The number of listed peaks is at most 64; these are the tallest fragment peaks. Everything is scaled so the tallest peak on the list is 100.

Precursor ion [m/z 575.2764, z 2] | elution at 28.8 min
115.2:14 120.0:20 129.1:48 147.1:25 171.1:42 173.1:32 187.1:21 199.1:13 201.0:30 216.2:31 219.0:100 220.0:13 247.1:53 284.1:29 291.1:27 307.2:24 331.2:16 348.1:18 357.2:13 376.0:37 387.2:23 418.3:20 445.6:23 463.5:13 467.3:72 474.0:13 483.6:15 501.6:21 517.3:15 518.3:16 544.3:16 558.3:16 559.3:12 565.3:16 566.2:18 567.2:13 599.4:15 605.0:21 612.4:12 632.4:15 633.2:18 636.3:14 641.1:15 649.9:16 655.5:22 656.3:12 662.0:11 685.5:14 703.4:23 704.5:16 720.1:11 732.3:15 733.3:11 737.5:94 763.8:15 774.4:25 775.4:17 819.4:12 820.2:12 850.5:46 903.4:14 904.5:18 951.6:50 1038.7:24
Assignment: DMEAADVSKIA
Chance of being right: 0.99
Alternatives: none
Modifications: none
Molecular formula: C47H80N12O19S
Calculated mass: 1148.5383 Da
Share of listed intensity explained: 27%
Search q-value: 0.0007
Protein match: SLH domain-containing protein (Ccel_3398, B8I1Q1)
Location: 80-90
Protein's organism: Ruminiclostridium cellulolyticum
Stretches of unproven order: D1-M2, K9-A11
Ion assignments:
115.2 14 none
120.0 20 none
129.1 48 none
147.1 25 none
171.1 42 none
173.1 32 none
187.1 21 none
199.1 13 none
201.0 30 none
216.2 31 none
219.0 100 a2
220.0 13 none
247.1 53 b2
284.1 29 none
291.1 27 none
307.2 24 none
331.2 16 y3
348.1 18 a3
357.2 13 none
376.0 37 b3
387.2 23 none
418.3 20 y4
445.6 23 none
463.5 13 none
467.3 72 none
474.0 13 none
483.6 15 none
501.6 21 none
517.3 15 y5
518.3 16 b5
544.3 16 none
558.3 16 none
559.3 12 none
565.3 16 none
566.2 18 parent-H2O(2+)
567.2 13 none
599.4 15 none
605.0 21 none
612.4 12 none
632.4 15 y6
633.2 18 b6
636.3 14 none
641.1 15 none
649.9 16 none
655.5 22 none
656.3 12 none
662.0 11 none
685.5 14 none
703.4 23 y7
704.5 16 none
720.1 11 none
732.3 15 b7
733.3 11 none
737.5 94 none
763.8 15 none
774.4 25 y8
775.4 17 none
819.4 12 b8
820.2 12 none
850.5 46 none
903.4 14 y9
904.5 18 none
951.6 50 none
1038.7 24 none

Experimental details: Sample conditions: organism: Ruminiclostridium cellulolyticum + Desulfovibrio vulgaris + Methanospirillum hungatei + Methanosaeta concilii; strain: H10 + Hildenborough + JF-1 + GP6; material: cells (quad-culture cell pellet); medium: modified VM medium with 10 g/L cellulose. Digestion protease: trypsin. Fragmentation by HCD; spectra measured on LTQ Orbitrap Elite. Expect fragment mass errors of up to 0.5 m/z.